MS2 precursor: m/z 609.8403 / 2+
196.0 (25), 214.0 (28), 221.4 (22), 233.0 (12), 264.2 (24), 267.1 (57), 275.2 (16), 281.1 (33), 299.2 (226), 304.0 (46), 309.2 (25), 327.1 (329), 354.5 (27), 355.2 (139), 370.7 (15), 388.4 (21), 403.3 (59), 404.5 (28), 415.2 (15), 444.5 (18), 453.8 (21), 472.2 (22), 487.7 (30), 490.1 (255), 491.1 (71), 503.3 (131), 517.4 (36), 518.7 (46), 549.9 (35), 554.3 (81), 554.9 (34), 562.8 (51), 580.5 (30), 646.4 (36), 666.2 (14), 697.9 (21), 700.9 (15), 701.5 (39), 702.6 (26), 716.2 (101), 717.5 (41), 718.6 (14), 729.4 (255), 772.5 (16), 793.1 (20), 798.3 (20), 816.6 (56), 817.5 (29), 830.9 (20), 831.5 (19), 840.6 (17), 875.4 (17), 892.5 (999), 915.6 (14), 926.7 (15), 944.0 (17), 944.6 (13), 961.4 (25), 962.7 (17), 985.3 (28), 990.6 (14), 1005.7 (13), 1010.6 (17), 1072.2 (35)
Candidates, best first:
1) [+42.0106]-NGIYIIDLQK, probable
Modifications: acetylation on the N-terminus
Mass error: +0.4 ppm
Explained intensity: 62%
Observed mass: 1217.666 Da
Annotation:
196.0 25 b2-18
214.0 28 b2
221.4 22 n/a
233.0 12 n/a
264.2 24 n/a
267.1 57 n/a
275.2 16 n/a
281.1 33 n/a
299.2 226 a3
304.0 46 n/a
309.2 25 b3-18
327.1 329 b3
354.5 27 n/a
355.2 139 n/a
370.7 15 n/a
388.4 21 n/a
403.3 59 n/a
404.5 28 n/a
415.2 15 n/a
444.5 18 n/a
453.8 21 n/a
472.2 22 b4-18
487.7 30 n/a
490.1 255 b4
491.1 71 b4 13C
503.3 131 y4
517.4 36 n/a
518.7 46 n/a
549.9 35 n/a
554.3 81 n/a
554.9 34 n/a
562.8 51 n/a
580.5 30 n/a
646.4 36 n/a
666.2 14 n/a
697.9 21 n/a
700.9 15 n/a
701.5 39 n/a
702.6 26 n/a
716.2 101 b6
717.5 41 n/a
718.6 14 n/a
729.4 255 y6
772.5 16 n/a
793.1 20 n/a
798.3 20 n/a
816.6 56 n/a
817.5 29 n/a
830.9 20 n/a
831.5 19 n/a
840.6 17 n/a
875.4 17 n/a
892.5 999 y7
915.6 14 n/a
926.7 15 n/a
944.0 17 n/a
944.6 13 n/a
961.4 25 n/a
962.7 17 n/a
985.3 28 n/a
990.6 14 n/a
1005.7 13 n/a
1010.6 17 n/a
1072.2 35 n/a

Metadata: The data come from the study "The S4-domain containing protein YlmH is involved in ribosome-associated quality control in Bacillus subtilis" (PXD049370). Organism: Bacillus subtilis subsp. subtilis str. 168. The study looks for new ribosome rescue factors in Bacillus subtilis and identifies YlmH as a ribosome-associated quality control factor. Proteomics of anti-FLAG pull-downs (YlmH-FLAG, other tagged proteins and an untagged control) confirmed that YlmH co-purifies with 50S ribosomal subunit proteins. The sample: strain: 168; material: cells; medium: LB; extract: anti-FLAG affinity pull-down, in-gel tryptic digest. The sample was digested using trypsin. Note that the instrument was Q Exactive Plus. MS2 resolution: low (0.5 m/z tolerance).